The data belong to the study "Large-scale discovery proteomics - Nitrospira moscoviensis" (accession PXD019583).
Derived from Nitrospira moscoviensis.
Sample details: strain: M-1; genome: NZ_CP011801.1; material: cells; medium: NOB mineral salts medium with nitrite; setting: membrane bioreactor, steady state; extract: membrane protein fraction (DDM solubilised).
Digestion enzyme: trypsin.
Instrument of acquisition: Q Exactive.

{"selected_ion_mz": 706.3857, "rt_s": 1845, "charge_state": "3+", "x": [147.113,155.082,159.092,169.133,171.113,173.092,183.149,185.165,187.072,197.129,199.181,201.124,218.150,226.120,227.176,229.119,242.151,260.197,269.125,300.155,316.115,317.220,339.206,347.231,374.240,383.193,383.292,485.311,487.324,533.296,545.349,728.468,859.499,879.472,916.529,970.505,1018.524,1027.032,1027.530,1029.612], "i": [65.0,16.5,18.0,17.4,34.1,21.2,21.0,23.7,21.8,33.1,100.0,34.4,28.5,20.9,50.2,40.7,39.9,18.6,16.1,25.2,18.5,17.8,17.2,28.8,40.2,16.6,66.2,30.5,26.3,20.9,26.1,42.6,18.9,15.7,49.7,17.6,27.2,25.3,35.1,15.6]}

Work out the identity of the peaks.
147.113 -> y1, 171.113 -> int. LG, 199.181 -> a2, 201.124 -> y2-17, 218.150 -> y2, 227.176 -> b2, 242.151 -> int. ALG, 317.220 -> y3, 374.240 -> y4, 487.324 -> y5, 728.468 -> y8, 916.529 -> y10, 1029.612 -> y11

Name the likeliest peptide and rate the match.
ILEQKEM(ox)EALGMGALLGVAK, 99%

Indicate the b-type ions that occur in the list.
b2.

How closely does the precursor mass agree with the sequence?
Theoretical m/z 706.3830; mass error +3.8 ppm.

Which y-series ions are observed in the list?
y1, y2, y3, y4, y5, y8, y10 and y11.

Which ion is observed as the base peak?
m/z 199.181 is identified as a2, representing the first 2 residues (IL), charge 1+, minus CO.